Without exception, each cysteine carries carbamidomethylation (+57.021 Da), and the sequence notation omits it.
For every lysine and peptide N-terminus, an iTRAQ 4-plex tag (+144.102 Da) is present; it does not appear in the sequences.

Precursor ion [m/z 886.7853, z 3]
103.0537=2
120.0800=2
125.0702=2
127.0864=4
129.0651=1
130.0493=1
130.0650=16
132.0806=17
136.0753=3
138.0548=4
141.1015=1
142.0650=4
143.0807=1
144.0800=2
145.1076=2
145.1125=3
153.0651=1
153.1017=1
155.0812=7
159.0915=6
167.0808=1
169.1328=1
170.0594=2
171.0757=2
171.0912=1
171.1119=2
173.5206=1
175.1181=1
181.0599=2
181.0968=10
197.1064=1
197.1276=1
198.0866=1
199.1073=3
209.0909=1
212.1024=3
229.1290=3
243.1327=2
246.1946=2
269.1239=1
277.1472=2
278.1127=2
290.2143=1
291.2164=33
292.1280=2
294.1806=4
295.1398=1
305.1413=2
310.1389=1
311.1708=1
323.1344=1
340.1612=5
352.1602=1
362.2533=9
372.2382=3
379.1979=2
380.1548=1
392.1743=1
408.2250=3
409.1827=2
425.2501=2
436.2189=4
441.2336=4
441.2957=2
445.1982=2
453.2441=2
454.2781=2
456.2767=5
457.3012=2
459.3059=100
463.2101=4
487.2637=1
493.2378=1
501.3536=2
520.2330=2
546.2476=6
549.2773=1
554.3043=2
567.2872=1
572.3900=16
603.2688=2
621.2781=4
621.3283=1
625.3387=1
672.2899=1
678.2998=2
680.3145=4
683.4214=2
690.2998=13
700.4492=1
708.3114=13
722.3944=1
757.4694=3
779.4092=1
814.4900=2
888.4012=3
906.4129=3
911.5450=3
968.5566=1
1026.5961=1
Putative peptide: CSATGSPTPTLEWTGGPGGQLPAK (99%)
Mods: only the fixed ones
Theoretical neutral mass: 2657.3363 Da
Cleavages seen: 14 of 23
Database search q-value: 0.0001
Protein's organism: Homo sapiens
Precursor neutral mass: 2657.334 Da
Residues whose order the peaks leave open: T4-G5, P7-T8, P9-G16
Fragment assignments:
y_3: 459.31
y_1: 291.22
y_4: 572.39
b_6-H2O: 690.30
b_6: 708.31
PT-H2O internal: 181.10
y_2: 362.25
GP internal: 155.08
immonium W: 159.09
b_4-H2O: 546.25
PGGQ internal: 340.16
y_8^2: 456.28
b_5: 621.28
GP-CO internal: 127.09
PTLE internal: 441.23
a_6: 680.31
b_3: 463.21
GGP internal: 212.10
PT internal: 199.11
b_8: 906.41
y_6: 757.47
y_8: 911.55
b_8-H2O: 888.40
b_1: 305.14
PGGQL internal: 453.24
PT-CO internal: 171.11
b_5-H2O: 603.27
LE internal: 243.13
y_3-H2O: 441.30
y_5-NH3: 683.42
b_3-H2O: 445.20
a_1: 277.15
y_7: 814.49
b_2: 392.17
y_5: 700.45
GGPG internal: 269.12

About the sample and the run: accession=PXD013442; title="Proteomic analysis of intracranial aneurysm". Source organism: Homo sapiens. Digested with trypsin. How were the spectra acquired? On LTQ Orbitrap, using HCD.